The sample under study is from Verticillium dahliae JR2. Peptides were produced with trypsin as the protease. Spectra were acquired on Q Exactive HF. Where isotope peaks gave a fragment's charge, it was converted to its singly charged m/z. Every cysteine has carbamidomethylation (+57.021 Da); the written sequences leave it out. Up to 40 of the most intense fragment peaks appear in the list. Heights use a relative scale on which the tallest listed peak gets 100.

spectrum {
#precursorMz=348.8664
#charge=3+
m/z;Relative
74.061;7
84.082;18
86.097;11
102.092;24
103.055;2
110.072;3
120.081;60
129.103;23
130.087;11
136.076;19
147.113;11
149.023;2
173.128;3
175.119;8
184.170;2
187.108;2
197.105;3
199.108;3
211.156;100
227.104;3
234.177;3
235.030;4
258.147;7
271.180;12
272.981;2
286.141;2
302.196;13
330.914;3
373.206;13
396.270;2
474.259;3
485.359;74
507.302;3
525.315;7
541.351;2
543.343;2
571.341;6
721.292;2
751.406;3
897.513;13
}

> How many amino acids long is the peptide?
It has 9 residues.

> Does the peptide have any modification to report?
Negative.

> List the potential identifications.
FGRPLTPEK (confident)

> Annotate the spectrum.
74.06	y1(2+)
84.08	K-NH3 immonium
86.10	L/I immonium
120.08	F immonium
129.10	y1-H2O
130.09	y1-NH3
147.11	y1
187.11	y3(2+)
258.15	y2-H2O
373.21	y3
474.26	y4
543.34	a5
571.34	b5
897.51	y8